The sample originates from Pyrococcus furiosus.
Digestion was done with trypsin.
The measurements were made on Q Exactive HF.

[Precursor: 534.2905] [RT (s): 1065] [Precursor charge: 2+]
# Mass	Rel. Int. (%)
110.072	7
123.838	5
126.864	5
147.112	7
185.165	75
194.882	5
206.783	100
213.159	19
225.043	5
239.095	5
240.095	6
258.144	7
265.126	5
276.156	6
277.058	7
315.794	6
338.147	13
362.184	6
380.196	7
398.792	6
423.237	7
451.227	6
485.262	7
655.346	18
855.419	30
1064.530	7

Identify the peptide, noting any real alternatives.
VLAEHLEEK, probability 99%

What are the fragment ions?
- a2, 185.165
- y7, 855.419
- b2, 213.159
- y5, 655.346
- internal-AEH, 338.147
- Imm-H, 110.072
- y2-H2O, 258.144
- y1, 147.112
- y2, 276.156
- internal-LAEH, 451.227

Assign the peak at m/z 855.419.
mz=855.419; ion=y7; description=the last 7 residues (AEHLEEK), charge 1+

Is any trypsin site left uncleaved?
There are none.